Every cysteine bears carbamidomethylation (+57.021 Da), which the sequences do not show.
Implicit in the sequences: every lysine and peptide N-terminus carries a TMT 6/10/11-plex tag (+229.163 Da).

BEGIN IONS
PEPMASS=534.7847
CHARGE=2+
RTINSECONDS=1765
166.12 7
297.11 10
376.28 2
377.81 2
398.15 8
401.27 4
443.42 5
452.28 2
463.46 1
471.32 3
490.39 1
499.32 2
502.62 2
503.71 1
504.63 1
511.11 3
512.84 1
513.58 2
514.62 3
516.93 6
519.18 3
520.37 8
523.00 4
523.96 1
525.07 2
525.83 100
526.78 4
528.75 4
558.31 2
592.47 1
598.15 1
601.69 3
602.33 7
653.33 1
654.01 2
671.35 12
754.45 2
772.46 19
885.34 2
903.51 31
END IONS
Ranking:
1) QLSLTMM[+15.9949] [high]
Mods: oxidation on M7
Monoisotopic mass: 1067.5558 Da
Share of listed intensity explained: 73%
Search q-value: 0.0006
Order not shown by the fragments: Q1-L2
Assignments: 525.83 p-H2O²⁺, 903.51 b6, 772.46 b5, 671.35 b4, 297.11 y2, 398.15 y3, 166.12 y1, 443.42 a2, 471.32 b2, 511.11 y4, 558.31 b3, 754.45 b5-H2O

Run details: The sample originates from Mus musculus. Recorded for this sample: material: liver; strain: Collaborative Cross inbred strains (mixed); mixed: 10 Collaborative Cross mice of both sexes plus pooled reference channel. Protein cleavage by trypsin. Spectra were recorded on Orbitrap Fusion Lumos using CID fragmentation. MS2 resolution: low (0.5 m/z tolerance).